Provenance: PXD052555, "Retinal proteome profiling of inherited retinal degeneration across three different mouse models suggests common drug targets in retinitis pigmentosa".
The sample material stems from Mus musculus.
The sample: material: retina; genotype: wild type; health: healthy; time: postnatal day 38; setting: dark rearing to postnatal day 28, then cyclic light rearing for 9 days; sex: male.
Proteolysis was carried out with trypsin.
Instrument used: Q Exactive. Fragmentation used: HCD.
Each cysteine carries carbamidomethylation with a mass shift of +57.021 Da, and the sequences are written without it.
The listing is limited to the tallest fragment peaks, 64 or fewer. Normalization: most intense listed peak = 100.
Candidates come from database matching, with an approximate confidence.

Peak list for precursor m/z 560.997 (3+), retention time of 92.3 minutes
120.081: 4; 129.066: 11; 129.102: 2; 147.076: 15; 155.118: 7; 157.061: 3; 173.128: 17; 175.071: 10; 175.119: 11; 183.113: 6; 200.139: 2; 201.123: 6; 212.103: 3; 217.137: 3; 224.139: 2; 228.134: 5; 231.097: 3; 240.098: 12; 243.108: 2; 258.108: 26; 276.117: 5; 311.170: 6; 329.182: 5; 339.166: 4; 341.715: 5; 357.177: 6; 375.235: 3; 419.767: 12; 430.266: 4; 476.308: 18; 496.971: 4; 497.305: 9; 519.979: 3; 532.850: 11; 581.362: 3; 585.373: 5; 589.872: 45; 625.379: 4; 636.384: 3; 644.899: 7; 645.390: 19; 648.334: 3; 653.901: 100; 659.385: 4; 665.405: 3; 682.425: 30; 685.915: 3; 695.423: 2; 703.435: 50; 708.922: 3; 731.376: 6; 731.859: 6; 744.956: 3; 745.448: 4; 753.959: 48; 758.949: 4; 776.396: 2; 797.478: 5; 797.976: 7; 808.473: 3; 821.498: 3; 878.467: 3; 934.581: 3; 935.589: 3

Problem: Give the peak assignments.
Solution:
ion	m/z
a2	147.08
b2-H2O	157.06
internal-TV-CO	173.13
b2	175.07
y1	175.12
internal-TV-H2O	183.11
internal-VQ-CO	200.14
internal-TV	201.12
internal-VQ	228.13
internal-QN	243.11
b3-H2O	258.11
b3	276.12
internal-TVQ-H2O	311.17
internal-TVQ	329.18
y6^2	341.72
b4-H2O	357.18
y3	375.24
y7^2	419.77
y8^2	476.31
y9^2	532.85
y10-NH3^2	581.36
y5	585.37
y10^2	589.87
y11-H2O^2	644.90
y11-NH3^2	645.39
y11^2	653.90
y6	682.43
y12^2	703.44
y13-H2O^2	744.96
y13-NH3^2	745.45
y13^2	753.96
y14^2	797.48
y14^2 iso1	797.98
y7-NH3	821.50
y8-NH3	934.58
y8-NH3 iso1	935.59

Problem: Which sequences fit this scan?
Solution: SSTVQNLLRPPIISR, near certain